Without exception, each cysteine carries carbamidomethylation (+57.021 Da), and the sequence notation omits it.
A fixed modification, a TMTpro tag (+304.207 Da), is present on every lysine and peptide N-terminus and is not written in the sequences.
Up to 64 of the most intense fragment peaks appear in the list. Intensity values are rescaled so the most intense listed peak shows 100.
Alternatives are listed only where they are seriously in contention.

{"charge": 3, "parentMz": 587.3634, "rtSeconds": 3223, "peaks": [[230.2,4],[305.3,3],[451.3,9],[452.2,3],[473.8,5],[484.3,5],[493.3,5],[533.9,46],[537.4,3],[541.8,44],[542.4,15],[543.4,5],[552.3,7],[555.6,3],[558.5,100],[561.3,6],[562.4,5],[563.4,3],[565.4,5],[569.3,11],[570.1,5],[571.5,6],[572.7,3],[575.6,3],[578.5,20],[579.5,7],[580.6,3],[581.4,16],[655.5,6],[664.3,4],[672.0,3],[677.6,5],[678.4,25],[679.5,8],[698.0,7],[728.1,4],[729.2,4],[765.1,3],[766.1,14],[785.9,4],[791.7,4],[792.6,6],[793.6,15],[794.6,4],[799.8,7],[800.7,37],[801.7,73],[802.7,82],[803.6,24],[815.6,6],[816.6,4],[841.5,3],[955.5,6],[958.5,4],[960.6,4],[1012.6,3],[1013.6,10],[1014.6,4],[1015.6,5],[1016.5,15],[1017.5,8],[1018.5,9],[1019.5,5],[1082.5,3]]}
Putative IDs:
1. TKEDVQK | probable
Mods: only the fixed ones
Molecular formula: C59[13C]21H137N13[15N]6O23
Intensity explained: 17%
Cleavages seen: 3 of 6
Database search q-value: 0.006
Source protein: DNA excision repair protein ERCC-6-like (ERCC6L, Q2NKX8)
Protein positions: 329-335
Measured neutral mass: 1759.068 Da
Residues the ladder does not order: T1-E3, V5-Q6
Annotation: 451.3 y(1), 678.4 y(3), 793.6 y(4), 1082.5 b(4), 541.8 b(4)++, 655.5 b(6)++, 581.4 p-H2O+++, 452.2 y(1) 13C, 679.5 y(3) 13C, 794.6 y(4) 13C

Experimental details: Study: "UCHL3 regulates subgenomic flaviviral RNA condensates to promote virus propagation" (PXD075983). Organism(s): Homo sapiens. The study asks which host proteins associate with Zika virus subgenomic flaviviral RNA (sfRNA) during infection. HEK293 cells expressing a BoxB-tagged sfRNA or a control RNA motif together with the BASU biotin ligase were infected with Zika virus or mock-infected, and biotinylated proteins were captured on streptavidin and quantified by isobaric-labelled LC-MS/MS. Biotin-labelled proteins captured on streptavidin magnetic beads, eluted by boiling, digested, TMT labelled, peptides fractionated; LC-MS/MS on Q Exactive Orbitrap. Sample details: strain: HEK293; material: streptavidin pulldown of cell lysate; extract: biotinylated proteins (BASU proximity labelling, streptavidin enrichment); mixed conditions: ZIKV sfRNA-BoxB or control RNA motif, Zika virus or mock infection. Digest: trypsin. Instrument: Q Exactive HF; fragmentation: CID. The fragment scans are low resolution (about ±0.5 m/z).